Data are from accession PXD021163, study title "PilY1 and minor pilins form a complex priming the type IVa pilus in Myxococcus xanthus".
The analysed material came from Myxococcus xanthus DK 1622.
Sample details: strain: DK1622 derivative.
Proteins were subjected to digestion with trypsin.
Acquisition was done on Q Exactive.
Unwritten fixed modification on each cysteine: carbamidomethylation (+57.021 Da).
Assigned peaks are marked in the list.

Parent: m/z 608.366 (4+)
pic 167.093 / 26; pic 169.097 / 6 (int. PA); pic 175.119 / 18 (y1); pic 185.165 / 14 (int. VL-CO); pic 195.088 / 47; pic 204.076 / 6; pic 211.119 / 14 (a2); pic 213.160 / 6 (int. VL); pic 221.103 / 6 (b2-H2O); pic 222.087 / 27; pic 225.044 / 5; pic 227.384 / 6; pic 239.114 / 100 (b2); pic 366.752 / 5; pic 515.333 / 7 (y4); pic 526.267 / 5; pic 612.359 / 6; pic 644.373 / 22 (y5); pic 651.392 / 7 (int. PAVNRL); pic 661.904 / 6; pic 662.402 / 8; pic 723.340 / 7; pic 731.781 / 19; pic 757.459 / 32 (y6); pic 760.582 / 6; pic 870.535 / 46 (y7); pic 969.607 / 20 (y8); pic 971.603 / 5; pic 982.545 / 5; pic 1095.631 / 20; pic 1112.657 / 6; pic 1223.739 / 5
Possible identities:
* THPAVNRLPFSLKVLLENLLR, probability 90%
Modified residues: none; Formula: C112H188N32O28; Calculated monoisotopic mass: 2429.4271 Da; Intensity explained: 58%; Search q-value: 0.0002; Protein: Aconitate hydratase (acnA, Q1DCK3); Protein positions: 29-49; Species: Myxococcus xanthus; Measured neutral mass: 2429.435 Da; Order not fixed by the main ion series: T1-H2, P3-K13, N18-L20